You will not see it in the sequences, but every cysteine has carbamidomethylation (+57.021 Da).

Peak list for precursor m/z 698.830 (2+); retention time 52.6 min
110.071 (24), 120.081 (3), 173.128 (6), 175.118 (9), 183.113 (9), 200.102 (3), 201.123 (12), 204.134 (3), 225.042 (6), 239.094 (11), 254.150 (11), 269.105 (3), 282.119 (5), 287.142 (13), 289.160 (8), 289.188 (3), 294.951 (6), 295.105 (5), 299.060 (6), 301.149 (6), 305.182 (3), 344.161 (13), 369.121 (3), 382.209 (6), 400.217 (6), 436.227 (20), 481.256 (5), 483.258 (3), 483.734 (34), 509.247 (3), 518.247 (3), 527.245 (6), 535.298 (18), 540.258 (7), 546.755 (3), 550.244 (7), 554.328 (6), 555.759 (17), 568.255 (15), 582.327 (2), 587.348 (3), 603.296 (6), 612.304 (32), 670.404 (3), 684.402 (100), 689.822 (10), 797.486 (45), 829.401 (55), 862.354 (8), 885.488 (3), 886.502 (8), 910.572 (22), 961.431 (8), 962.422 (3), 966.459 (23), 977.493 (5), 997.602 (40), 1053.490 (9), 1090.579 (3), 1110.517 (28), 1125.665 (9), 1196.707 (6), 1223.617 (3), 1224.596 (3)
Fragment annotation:
ion	m/z
y1 +R	175.12
y3 +GG	289.16
y4 +F	436.23
y5 +V	535.30
y7 +MY	829.40
y8 +H	966.46
y8^2	483.73
y9 +S	1053.49
y9^2	527.25
y10 +G	1110.52
y10^2	555.76
y11 +L	1223.62
y11^2	612.30
b2 +[+42.0106]-ML	287.14
b3 +G	344.16
b5 +SH	568.26
b7 +MY	862.35
b8 +V	961.43
y9-18^2	518.25
y10-18^2	546.76
y11-18^2	603.30
b5-18	550.24
a5	540.26
p-18^2	689.82
internal HM	269.11
internal GSH	282.12
H immonium	110.07
F immonium	120.08
Match: [+42.0106]-MLGSHMYVFGGR (very high)
Chemical formula: C62H93N17O16S2
Calculated mass: 1395.6428 Da
Share of listed intensity explained: 51%
Cleavages seen: 9 of 11
From protein: Kelch domain-containing protein 3 (KLHDC3, Q9BQ90)
Protein positions: 187-198
Species: Homo sapiens
Neutral mass: 1395.645 Da
Looks chimeric with: VTAQSIIPGILER, charge 2, m/z 698.91; its peaks: b2 201.12, b4 400.22, y5 587.35, y6 684.40, y7 797.49, y8 910.57, y9 997.60, y10 1125.67

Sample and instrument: This one is from Homo sapiens. Fragmentation by HCD.